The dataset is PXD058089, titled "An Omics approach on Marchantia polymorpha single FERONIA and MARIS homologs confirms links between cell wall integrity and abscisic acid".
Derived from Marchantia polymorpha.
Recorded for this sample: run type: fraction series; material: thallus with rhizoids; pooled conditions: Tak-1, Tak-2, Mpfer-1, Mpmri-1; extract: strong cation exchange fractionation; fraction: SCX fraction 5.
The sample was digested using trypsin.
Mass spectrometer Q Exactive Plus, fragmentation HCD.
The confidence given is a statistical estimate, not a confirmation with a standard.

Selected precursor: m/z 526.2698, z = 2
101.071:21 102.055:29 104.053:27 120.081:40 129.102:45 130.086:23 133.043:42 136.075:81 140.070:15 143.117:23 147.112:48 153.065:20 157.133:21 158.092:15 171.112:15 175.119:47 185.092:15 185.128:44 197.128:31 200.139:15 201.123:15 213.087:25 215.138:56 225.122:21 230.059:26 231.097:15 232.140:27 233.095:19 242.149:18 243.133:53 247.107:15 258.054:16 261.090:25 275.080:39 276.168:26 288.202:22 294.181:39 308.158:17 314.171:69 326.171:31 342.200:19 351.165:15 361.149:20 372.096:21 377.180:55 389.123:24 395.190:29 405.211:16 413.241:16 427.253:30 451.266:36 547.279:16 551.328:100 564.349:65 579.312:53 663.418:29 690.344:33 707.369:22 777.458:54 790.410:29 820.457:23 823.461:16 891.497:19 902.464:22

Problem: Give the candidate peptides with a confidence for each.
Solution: C(cam)NNVLYLR 99%

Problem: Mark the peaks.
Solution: imm Y (136.075); y4 (564.349); y6 (777.458); y1 (175.119); a1 (133.043); b2 (275.080); y3 (451.266); y5 (663.418); b3 (389.123); y2 (288.202); b3-NH3 (372.096); y7 (891.497); b2-NH3 (258.054); y1-NH3 (158.092)

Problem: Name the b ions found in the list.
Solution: b2 and b3.

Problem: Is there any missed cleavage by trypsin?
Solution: Zero.